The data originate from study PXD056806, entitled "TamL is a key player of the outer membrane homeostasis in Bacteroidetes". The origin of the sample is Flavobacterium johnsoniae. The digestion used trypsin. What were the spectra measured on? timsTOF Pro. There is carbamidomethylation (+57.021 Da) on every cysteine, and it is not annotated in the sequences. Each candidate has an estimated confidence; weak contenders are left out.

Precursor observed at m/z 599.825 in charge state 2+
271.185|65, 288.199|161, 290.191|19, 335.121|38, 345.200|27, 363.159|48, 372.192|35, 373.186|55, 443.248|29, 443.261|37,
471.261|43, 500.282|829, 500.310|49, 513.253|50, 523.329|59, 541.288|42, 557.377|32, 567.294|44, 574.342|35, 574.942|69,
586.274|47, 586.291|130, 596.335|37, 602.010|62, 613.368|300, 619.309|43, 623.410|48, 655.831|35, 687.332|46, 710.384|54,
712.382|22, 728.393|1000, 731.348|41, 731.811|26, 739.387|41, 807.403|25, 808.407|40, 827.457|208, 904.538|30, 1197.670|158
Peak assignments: 288.199 y2 +IR, 500.282 y4 +PD, 613.368 y5 +L, 728.393 y6 +D, 827.457 y7 +V, 372.192 b3 +[Gln->pyro-Glu]-QIF, 471.261 b4 +V, 586.291 b5 +D, 596.335 y5-17, 710.384 y6-18
First choice: [Gln->pyro-Glu]-QIFVDLPDIR (0.99)
Elemental formula: C56H87N13O16
Theoretical neutral mass: 1197.6394 Da
Explained intensity: 67%
Observed mass: 1197.635 Da